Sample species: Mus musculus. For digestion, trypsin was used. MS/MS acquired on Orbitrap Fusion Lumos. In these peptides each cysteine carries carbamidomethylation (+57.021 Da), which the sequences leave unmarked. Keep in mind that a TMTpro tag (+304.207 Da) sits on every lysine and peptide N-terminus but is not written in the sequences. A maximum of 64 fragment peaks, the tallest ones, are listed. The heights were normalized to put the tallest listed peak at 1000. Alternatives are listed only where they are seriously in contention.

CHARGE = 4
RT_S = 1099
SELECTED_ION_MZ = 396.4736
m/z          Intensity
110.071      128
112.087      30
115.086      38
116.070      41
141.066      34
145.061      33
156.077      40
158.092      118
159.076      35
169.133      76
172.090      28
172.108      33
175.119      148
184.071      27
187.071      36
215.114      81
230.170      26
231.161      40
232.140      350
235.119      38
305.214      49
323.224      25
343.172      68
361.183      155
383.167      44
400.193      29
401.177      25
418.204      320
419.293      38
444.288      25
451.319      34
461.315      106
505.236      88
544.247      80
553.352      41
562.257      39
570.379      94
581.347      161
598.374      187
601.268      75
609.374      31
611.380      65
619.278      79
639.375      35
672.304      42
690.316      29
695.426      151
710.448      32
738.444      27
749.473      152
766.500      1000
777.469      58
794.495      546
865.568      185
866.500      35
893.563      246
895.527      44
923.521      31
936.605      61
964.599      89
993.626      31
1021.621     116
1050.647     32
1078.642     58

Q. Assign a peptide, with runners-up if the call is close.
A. RHPVVAGGSGEGR
Confidence: very high

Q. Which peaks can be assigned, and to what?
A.
110.071: immonium H
112.087: immonium R-NH3
145.061: internal GS
158.092: y1-NH3
159.076: internal GE-CO
172.090: y3-H2O++
175.119: y1
187.071: internal GE
215.114: y2-NH3
231.161: b1++
232.140: y2
235.119: internal HP
305.214: intact tag
343.172: y3-H2O
361.183: y3
400.193: y4-H2O
401.177: y4-NH3
418.204: y4
461.315: b1
505.236: y5
544.247: y6-H2O
562.257: y6
570.379: a2
581.347: b2-NH3
598.374: b2
601.268: y7-H2O
619.278: y7
672.304: y8-H2O
690.316: y8
695.426: b3
766.500: a4
777.469: b4-NH3
794.495: b4
865.568: a5
893.563: b5
936.605: a6
964.599: b6
993.626: a7
1021.621: b7
1050.647: a8
1078.642: b8